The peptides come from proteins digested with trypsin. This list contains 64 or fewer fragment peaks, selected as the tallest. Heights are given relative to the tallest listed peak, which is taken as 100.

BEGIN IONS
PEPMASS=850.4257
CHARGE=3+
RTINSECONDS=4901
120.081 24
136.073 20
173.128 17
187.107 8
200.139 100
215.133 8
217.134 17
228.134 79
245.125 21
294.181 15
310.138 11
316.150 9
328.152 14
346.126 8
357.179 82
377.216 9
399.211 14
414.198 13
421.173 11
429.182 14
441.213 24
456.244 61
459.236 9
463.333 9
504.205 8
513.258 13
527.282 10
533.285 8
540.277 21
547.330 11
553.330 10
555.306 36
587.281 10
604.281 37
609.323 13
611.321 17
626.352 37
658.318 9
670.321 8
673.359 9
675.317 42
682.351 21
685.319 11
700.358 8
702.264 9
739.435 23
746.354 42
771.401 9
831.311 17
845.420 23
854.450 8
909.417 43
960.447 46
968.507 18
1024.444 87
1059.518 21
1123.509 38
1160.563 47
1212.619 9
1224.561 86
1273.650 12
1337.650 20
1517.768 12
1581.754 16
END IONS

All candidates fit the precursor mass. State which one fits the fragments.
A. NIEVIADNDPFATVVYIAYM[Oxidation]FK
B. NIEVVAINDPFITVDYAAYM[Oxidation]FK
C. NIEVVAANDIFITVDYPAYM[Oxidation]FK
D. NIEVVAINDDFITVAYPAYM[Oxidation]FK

(B)
Matched fragment ions of the b and y series: 7 for A, 19 for B, 9 for C and 12 for D.

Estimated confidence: very high
Fragment ions:
200.139  a2
1024.444  y8
1224.561  y10
357.179  b3
228.134  b2
456.244  b4
1160.563  y10-CH4SO
960.447  y8-CH4SO
909.417  y7
746.354  y6
675.317  y5
1123.509  y9
626.352  b6
604.281  y4
555.306  b5
120.081  imm(F)
441.213  y3
845.420  y7-CH4SO
739.435  b7
1059.518  y9-CH4SO
682.351  y6-CH4SO
136.073  imm(Y)
1337.650  y11
968.507  b9
611.321  y5-CH4SO
1581.754  y13
294.181  y2
414.198  internal-AIND
609.323  b6-NH3
1517.768  y13-CH4SO
1273.650  y11-CH4SO
421.173  internal-DYAA
377.216  y3-CH4SO
316.150  internal-TVD
673.359  internal-PFITVD
1212.619  b11
504.205  y8-NH3^2